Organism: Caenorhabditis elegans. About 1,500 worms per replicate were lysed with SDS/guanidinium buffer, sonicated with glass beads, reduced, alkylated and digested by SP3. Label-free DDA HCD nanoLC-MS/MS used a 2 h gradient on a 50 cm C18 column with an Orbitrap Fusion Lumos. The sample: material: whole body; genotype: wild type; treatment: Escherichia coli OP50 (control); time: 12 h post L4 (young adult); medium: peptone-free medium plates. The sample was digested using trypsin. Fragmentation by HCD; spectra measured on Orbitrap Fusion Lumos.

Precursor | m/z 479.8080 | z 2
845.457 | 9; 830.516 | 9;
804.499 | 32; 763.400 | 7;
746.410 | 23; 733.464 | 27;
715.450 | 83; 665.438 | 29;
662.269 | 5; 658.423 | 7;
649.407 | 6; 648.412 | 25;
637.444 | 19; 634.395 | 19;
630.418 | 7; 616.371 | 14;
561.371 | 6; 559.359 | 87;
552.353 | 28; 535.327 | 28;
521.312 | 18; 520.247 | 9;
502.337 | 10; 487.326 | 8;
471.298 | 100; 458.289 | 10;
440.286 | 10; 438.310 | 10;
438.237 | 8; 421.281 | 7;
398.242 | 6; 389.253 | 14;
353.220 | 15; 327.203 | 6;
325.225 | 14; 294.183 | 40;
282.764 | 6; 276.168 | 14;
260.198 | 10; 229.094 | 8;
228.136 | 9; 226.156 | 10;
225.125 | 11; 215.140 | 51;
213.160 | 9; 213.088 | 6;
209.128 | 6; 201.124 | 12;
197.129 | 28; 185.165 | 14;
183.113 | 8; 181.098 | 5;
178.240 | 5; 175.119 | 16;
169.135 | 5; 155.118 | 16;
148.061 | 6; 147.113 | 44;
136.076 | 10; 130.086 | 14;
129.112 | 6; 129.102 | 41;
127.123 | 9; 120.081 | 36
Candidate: [+26.0157]-KAVIGGIFK
Reliability: fairly high, 90%
Mass error: +0.3 ppm
Share of listed intensity explained: 54%
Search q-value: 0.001
Protein's organism: Caenorhabditis elegans
Order not shown by the fragments: none
Ion assignments: y1 = 147.11; y2 = 294.18; y5 = 521.31; y6 = 634.40; y7 = 733.46; y8 = 804.50; b1 = 155.12; b2 = 226.16; b3 = 325.23; b4 = 438.31; b6 = 552.35; b7 = 665.44; y1-18 = 129.10; y1-17 = 130.09; y3-18 = 389.25; b2-17 = 209.13; b4-17 = 421.28; b6-17 = 535.33; b7-17 = 648.41; b8-17(2+) = 398.24; a1 = 127.12; a7 = 637.44; prec-17(2+) = 471.30; int(VI-28) = 185.17; int(VI) = 213.16; int(IGG) = 228.14; int(VIGG) = 327.20; imm(F) = 120.08